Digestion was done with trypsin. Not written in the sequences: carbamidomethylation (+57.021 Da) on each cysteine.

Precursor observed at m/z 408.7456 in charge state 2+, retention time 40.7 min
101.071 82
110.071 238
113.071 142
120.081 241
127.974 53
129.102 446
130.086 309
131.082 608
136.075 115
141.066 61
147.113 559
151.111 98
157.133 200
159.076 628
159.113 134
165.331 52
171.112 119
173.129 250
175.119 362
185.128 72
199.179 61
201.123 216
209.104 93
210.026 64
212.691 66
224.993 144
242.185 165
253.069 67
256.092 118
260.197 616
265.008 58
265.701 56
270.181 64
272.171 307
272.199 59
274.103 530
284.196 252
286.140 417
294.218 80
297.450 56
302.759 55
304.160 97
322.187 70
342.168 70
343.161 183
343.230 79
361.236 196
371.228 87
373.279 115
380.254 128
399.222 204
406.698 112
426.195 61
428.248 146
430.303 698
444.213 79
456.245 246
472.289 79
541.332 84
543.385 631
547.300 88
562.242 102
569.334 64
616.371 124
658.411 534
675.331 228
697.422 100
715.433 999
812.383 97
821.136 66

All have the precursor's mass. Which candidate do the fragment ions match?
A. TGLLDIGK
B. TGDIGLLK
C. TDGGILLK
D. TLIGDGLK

(B)
Count the b and y ions that match: 4 for A, 11 for B, 8 for C and 3 for D.

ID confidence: confident, 99%
Peaks accounted for: y1 at 147.113, y2 at 260.197, y3 at 373.279, y4 at 430.303, y5 at 543.385, y5^2 at 272.199, y6 at 658.411, y7 at 715.433, b2 at 159.076, b3 at 274.103, b5 at 444.213, y1-18 at 129.102, y1-17 at 130.086, y2-18 at 242.185, y7-18 at 697.422, b2-18 at 141.066, b3-18 at 256.092, b5-18 at 426.195, a2 at 131.082, int. IG at 171.112, int. IGL at 284.196, int. GDI at 286.140, int. GDIG at 343.161, int. DIGL at 399.222